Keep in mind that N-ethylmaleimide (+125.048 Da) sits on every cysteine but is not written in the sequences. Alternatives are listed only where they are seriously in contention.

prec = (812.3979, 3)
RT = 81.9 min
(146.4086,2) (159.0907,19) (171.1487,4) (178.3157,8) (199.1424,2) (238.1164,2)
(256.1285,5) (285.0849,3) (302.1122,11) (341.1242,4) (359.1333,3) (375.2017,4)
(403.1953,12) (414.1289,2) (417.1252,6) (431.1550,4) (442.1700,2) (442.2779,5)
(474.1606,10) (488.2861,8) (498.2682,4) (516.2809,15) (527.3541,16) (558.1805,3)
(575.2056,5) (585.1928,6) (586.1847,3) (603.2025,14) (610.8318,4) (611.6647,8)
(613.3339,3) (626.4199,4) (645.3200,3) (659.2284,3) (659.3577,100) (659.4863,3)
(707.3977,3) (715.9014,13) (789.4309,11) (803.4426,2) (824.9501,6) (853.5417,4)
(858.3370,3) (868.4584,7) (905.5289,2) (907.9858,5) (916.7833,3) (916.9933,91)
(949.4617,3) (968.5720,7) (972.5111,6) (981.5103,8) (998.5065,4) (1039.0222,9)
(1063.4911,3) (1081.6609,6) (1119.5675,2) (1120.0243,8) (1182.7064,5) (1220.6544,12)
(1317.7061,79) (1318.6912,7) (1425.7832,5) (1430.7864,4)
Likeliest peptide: GDWDEPSAFLPPSMVVQHGPLR
Certainty: confident
PTMs: none
Theoretical neutral mass: 2434.1740 Da
Intensity explained: 77%
Bond coverage: 12 of 21
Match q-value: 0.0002
Source protein: Vacuolar protein sorting-associated protein 29 (FGENESH: predicted gene_6.161, A0A0K3CEM8)
Residues: 61-82
Measured neutral mass: 2434.172 Da
Order taken from the database: G1-W3, P12-M14, Q17-H18, G19-R22
Labelled peaks:
442.2779	y4
707.3977	y6
905.5289	y8
1220.6544	y11
610.8318	y11²⁺
1317.7061	y12
659.3577	y12²⁺
1430.7864	y13
715.9014	y13²⁺
789.4309	y14²⁺
824.9501	y15²⁺
868.4584	y16²⁺
916.9933	y17²⁺
981.5103	y18²⁺
1039.0222	y19²⁺
359.1333	b3
474.1606	b4
603.2025	b5
907.9858	y17-H2O²⁺
972.5111	y18-H2O²⁺
341.1242	b3-H2O
585.1928	b5-H2O
575.2056	a5
171.1487	int VV-CO
199.1424	int VV
238.1164	int PSA-H2O
256.1285	int PSA
302.1122	int DW
403.1953	int PSAF
431.1550	int WDE
516.2809	int PSAFL
613.3339	int PSAFLP
159.0907	Imm-W

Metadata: Species listed for the study: Yarrowia lipolytica and Rhodotorula toruloides. Recorded for this sample: strain: IFO0880; material: cells; method: label-free data-dependent acquisition, Orbitrap Fusion Lumos. Digestion: trypsin. Fragmentation type: HCD.